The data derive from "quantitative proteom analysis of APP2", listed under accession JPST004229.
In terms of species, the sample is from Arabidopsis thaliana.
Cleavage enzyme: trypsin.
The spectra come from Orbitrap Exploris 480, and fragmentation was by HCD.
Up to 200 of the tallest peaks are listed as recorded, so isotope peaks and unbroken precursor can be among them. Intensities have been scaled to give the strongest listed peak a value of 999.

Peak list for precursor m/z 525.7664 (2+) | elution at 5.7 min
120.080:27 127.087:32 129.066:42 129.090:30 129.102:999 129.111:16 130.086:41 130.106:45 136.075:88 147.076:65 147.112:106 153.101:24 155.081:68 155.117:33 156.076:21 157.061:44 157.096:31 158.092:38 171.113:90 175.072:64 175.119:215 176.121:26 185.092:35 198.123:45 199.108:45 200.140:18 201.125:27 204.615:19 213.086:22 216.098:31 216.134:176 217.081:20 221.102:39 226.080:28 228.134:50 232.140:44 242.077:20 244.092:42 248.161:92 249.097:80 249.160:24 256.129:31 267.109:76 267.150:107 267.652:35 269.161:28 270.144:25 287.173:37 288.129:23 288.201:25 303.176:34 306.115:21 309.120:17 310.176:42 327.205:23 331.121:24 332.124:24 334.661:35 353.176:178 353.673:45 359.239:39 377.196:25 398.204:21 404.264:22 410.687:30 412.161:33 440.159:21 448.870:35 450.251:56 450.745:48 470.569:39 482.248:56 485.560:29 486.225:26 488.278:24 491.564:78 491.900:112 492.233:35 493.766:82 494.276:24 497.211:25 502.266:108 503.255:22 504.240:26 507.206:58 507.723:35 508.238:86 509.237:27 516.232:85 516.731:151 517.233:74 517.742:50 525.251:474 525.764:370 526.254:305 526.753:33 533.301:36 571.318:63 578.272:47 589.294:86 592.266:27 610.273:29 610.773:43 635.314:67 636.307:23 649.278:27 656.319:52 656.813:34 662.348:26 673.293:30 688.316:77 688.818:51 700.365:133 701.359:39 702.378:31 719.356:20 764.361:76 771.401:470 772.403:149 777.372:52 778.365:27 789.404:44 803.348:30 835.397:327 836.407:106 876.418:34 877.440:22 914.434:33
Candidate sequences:
1. SKAEM[+15.9949]EALR: 99%
Chemical formula: C42H75N13O16S | Mass error: +0.7 ppm | Matched intensity: 31% | Cleavages seen: 8 of 8 | Stretches of unproven order: none
Peaks accounted for:
ion	m/z
y1-NH3	158.092
y1	175.119
y1+i	176.121
b2-H2O	198.123
b2-NH3	199.108
b2	216.134
b3-H2O	269.161
b3-NH3	270.144
b3	287.173
y2	288.201
y3	359.239
b4-H2O	398.204
y8-CH4SO^2	450.251
y8^2	482.248
y4	488.278
precursor-CH4SO^2	493.766
precursor^2	525.764
y5-CH4SO	571.318
y5	635.314
y6-CH4SO	700.365
y6	764.361
y7-CH4SO	771.401
y7-CH4SO+i	772.403
y7	835.397
y7+i	836.407
b8	876.418
Apparently also in the isolation window: TPGVM[+15.9949]GTHDEETRK, charge 3, m/z 525.25; its peaks: y1 147.112, b3 256.129, y3 404.264, y4 533.301, y5 662.348, y6 777.372, y7 914.434